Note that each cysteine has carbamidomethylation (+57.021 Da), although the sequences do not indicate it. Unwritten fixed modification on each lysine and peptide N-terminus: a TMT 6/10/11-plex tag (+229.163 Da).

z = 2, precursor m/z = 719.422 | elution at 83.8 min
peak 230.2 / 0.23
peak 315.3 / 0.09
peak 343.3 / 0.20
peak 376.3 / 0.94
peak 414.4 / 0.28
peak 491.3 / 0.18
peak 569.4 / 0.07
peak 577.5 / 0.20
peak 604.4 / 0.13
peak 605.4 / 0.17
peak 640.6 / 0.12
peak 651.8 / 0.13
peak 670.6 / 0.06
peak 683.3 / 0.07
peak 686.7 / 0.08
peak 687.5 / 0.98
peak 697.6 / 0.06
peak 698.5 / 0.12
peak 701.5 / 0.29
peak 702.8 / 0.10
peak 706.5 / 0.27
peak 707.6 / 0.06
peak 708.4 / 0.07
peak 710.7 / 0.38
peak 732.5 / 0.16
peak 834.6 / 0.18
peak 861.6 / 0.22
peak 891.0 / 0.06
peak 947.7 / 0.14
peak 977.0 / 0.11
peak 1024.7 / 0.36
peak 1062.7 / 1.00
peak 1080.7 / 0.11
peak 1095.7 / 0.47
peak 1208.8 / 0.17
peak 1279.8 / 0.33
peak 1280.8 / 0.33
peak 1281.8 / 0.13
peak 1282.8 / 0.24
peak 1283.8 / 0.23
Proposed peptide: LAYEQLDK
Reliability: 0.99
Elemental formula: C60[13C]8H110N12[15N]2O19; Explained intensity: 55%; Bonds covered: 7 of 7; Protein: Rho family-interacting cell polarization regulator 2 (RIPOR2, Q9Y4F9); Taxon: Homo sapiens; Order not fixed by the main ion series: none
Ion assignments: {"y1+": 376.3, "y2+": 491.3, "y3+": 604.4, "y4+": 732.5, "y5+": 861.6, "y6+": 1024.7, "y7+": 1095.7, "b1+": 343.3, "b2+": 414.4, "b3+": 577.5, "b4+": 706.5, "b5+": 834.6, "b6+": 947.7, "b7+": 1062.7, "a1+": 315.3, "precursor-H2O++": 710.7, "b4+ 13C": 707.6}

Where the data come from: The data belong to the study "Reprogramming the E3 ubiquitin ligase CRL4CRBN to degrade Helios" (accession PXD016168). The sample was obtained from Homo sapiens. Peptides were generated by digestion with trypsin. Tandem mass spectra were obtained on Orbitrap Fusion Lumos by means of CID fragmentation. The fragment scans are low resolution (about ±0.5 m/z).